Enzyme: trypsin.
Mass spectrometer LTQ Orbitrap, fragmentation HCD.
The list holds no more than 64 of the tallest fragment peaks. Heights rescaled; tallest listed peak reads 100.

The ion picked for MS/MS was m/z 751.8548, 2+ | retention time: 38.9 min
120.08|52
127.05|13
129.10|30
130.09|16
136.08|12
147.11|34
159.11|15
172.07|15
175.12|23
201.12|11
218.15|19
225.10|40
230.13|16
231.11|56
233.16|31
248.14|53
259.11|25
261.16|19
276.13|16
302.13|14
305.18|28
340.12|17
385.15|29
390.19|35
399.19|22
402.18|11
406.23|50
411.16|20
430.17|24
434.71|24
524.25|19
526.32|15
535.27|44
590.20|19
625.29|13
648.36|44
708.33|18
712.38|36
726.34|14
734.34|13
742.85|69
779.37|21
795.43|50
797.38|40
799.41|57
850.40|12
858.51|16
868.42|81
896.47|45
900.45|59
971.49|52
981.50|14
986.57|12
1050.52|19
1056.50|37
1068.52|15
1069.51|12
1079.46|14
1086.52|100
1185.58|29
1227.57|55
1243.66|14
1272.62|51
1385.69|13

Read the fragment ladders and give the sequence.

With m/z 751.8548 and charge 2+, the precursor has a neutral mass of 1501.695 Da.

Here is the y series, read from the C-terminus and starting from water plus a proton (19.018):
y1 147.11: +128.09 = K
y2 218.15: +71.04 = A
y3 305.18: +87.03 = S
y4 406.23: +101.05 = T
y5 535.27: +129.04 = E
y6 648.36: +113.09 = L/I
y7 795.43: +147.07 = F
y8 896.47: +101.04 = T
y9 1056.50: +160.03 = C(+57.02)
y11 1227.57: +171.07 = a gap that may be G + N (this step gives no order)
Last y ion to whole peptide (MH+): 275.13 = a gap that may be F + Q, or K + M(+15.99) (this step gives no order)

What the steps support is <gap 275.13><gap 171.07>C[Carbamidomethyl]TFLETSAK; they leave the rest open. Each L may be isoleucine.

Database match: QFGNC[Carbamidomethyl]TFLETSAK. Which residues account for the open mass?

QF weighs 275.127, for the gap of 275.13.
GN weighs 171.064, for the gap of 171.07.
Peptide mass: 1501.687 Da (calculated).

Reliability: secure
Interpreted peaks: parent-H2O 2+ (742.85), y11 (1227.57), a2 (248.14), Imm-F (120.08), y7 (795.43), y4 (406.23), y8 (896.47), y5 (535.27), y6 (648.36), y9 (1056.50), y1 (147.11), y1-H2O (129.10), y3 (305.18), b2-NH3 (259.11), b4-NH3 (430.17), y2 (218.15), b5-NH3 (590.20), b2 (276.13), y1-NH3 (130.09), b9-H2O (1079.46), y2-NH3 (201.12)
Probably co-isolated: SHDALTTAALSVDATSGETHLR (3+, m/z 751.71): y1 (175.12), b2 (225.10), b3 (340.12), b4 (411.16), b5 (524.25), b6 (625.29), y6 (712.38), b8 (797.38), y7 (799.41), b9 (868.42), y8 (900.45), y9 (971.49), b10 (981.50), y10 (1086.52), y11 (1185.58), y12 (1272.62)